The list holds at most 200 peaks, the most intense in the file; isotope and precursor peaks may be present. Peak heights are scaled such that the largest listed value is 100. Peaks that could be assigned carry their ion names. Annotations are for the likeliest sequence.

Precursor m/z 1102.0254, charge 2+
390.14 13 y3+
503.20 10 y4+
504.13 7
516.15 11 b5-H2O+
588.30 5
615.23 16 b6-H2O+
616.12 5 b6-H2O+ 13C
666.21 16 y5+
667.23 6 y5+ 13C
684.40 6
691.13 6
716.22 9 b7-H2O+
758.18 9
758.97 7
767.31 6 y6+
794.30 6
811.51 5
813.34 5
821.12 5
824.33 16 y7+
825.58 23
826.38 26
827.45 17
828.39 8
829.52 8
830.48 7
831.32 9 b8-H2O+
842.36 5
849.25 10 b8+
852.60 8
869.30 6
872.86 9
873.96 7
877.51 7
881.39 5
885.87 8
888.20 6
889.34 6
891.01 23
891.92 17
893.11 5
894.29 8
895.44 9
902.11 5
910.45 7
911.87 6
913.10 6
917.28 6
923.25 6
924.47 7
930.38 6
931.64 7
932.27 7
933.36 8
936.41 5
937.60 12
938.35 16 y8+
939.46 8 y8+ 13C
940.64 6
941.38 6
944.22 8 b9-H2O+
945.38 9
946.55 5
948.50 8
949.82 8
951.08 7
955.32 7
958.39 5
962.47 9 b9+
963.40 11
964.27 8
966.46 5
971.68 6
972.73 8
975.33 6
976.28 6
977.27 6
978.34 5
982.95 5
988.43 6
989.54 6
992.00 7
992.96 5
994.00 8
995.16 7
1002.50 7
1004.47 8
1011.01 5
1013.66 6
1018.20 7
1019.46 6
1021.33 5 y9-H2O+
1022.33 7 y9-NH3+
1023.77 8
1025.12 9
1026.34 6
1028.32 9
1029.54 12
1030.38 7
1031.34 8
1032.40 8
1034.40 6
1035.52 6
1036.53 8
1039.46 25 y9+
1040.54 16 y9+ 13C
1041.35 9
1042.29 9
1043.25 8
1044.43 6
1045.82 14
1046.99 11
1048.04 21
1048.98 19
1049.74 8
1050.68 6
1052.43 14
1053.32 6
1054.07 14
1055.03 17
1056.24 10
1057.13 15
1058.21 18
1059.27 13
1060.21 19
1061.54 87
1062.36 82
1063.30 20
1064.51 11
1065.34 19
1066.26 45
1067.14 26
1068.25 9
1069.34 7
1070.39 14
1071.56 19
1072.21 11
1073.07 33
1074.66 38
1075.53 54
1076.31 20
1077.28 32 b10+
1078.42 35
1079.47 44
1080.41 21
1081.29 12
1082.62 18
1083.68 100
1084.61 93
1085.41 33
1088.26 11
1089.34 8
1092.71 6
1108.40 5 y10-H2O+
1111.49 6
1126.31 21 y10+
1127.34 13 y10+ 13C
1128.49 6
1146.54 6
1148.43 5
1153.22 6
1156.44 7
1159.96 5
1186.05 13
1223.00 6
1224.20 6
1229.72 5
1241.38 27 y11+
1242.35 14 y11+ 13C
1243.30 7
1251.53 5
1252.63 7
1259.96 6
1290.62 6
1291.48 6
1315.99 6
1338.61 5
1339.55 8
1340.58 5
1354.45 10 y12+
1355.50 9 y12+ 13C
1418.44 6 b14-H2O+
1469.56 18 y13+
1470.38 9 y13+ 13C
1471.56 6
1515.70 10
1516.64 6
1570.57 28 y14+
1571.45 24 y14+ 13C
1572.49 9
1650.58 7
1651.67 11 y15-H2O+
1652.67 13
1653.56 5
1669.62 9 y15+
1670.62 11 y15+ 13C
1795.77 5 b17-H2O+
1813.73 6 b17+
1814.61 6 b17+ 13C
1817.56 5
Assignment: EGSLFVTDLDSTNGTYINEK [99%]
Mods: none; Chemical formula: C95H147N23O37; Error: +1.6 ppm; Bonds covered: 13 of 19; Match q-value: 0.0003; Observed mass: 2202.036 Da; Residues the ladder does not order: E1-F5, N18-K20

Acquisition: Protein digestion was performed with trypsin. Peptides were fragmented with CID. Fragment m/z values are accurate only to about 0.5.